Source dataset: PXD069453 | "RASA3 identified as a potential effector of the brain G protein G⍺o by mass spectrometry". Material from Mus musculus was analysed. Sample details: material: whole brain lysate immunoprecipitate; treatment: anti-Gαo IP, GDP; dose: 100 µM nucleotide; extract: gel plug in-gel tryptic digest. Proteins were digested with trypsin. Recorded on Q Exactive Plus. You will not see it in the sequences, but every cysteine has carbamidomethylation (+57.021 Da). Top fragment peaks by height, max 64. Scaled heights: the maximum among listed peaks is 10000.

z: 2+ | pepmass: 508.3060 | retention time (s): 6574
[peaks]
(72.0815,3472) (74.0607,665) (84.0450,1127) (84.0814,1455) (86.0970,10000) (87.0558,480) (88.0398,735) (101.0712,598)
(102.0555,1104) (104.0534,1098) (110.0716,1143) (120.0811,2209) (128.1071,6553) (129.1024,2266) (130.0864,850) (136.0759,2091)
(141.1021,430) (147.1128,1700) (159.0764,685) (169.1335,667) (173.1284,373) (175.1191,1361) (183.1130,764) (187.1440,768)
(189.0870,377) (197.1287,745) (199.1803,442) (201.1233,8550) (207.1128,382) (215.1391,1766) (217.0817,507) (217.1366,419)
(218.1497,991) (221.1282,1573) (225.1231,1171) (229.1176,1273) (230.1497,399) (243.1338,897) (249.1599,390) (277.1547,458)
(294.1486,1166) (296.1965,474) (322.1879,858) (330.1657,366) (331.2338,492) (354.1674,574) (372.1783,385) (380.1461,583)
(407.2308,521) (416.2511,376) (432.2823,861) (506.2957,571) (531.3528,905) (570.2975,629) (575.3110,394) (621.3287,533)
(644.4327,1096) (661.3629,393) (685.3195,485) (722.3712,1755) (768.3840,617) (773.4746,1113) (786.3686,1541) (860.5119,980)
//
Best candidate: [+42.0106]-LSEIVTLAK
Confidence: 0.90
Close rivals: -
Modified residues: acetylation on the N-terminus
Chemical formula: C46H82N10O15
Monoisotopic mass: 1014.5961 Da
Precursor error: +1.3 ppm
Stretches of unproven order: none
Peak assignments: {"imm. L/I": 86.10, "y2-NH3": 201.12, "a1": 128.11, "imm. V": 72.08, "y1-H2O": 129.10, "a2": 215.14, "y1": 147.11, "imm. K-NH3": 84.08, "b2-H2O": 225.12, "imm. E-H2O": 84.05, "y7": 773.47, "imm. E": 102.06, "y6": 644.43, "y2": 218.15, "y8": 860.51, "y5": 531.35, "b2": 243.13, "y4": 432.28, "y1-NH3": 130.09, "imm. T": 74.06, "b3-H2O": 354.17, "internal-SE": 217.08, "y3": 331.23, "b3": 372.18, "internal-SE-CO": 189.09, "internal-SEI": 330.17}